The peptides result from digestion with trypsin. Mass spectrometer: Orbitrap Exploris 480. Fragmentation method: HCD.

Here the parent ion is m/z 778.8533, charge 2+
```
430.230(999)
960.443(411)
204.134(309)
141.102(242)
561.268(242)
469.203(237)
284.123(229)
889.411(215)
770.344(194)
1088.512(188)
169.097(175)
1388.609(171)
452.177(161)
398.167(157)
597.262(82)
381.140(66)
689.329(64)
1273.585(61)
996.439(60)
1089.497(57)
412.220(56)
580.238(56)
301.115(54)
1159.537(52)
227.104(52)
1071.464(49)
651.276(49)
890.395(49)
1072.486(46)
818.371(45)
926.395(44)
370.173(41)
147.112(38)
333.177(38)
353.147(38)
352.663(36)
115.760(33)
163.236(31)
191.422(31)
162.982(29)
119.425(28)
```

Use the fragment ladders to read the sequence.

The precursor sits at m/z 778.8533 with charge 2+, so the neutral mass is 1555.692 Da.

The y series goes from the C-terminus, and its starting value is water plus a proton (19.018):
y1 147.112: +128.094 = K
y2 204.134: +57.022 = G
y3 333.177: +129.043 = E
y4 430.230: +97.053 = P
y5 561.268: +131.038 = M
y6 689.329: +128.061 = Q
y7 818.371: +129.042 = E
y8 889.411: +71.040 = A
y9 960.443: +71.032 = A
y10 1088.512: +128.069 = Q
y11 1159.537: +71.025 = A
y12 1273.585: +114.048 = N
y13 1388.609: +115.024 = D
The last y ion falls 168.09 short of MH+, which corresponds to maybe A + P; order not shown

From the N-terminus, the b series, with one proton (1.007) as its origin:
b2 169.097: +168.090 = maybe A + P; order not shown
b3 284.123: +115.026 = D
b4 398.167: +114.044 = N
b5 469.203: +71.036 = A
b6 597.262: +128.059 = Q
b(n) 996.439: +399.177 = residues left unassigned

Putting the steps together: [168.090 Da]DNAQAAEQMPEGK. This is not a full sequence.

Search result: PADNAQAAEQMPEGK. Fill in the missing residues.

PA accounts for the 168.090 gap (calc. 168.090).
Peptide mass: 1555.694 Da (calculated).

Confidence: 99%
Matched peaks: a2+ 141.102, y1+ 147.112, b2+ 169.097, y2+ 204.134, int. PE 227.104, b3+ 284.123, int. ADN 301.115, y3+ 333.177, a4+ 370.173, b4-NH3+ 381.140, b4+ 398.167, y4-H2O+ 412.220, y4+ 430.230, b5-NH3+ 452.177, b5+ 469.203, y5+ 561.268, b6-NH3+ 580.238, b6+ 597.262, b7-NH3+ 651.276, y6+ 689.329, precursor-NH3++ 770.344, y7+ 818.371, y8+ 889.411, y9+ 960.443, b10+ 996.439, y10+ 1088.512, y11+ 1159.537, y12+ 1273.585, y13+ 1388.609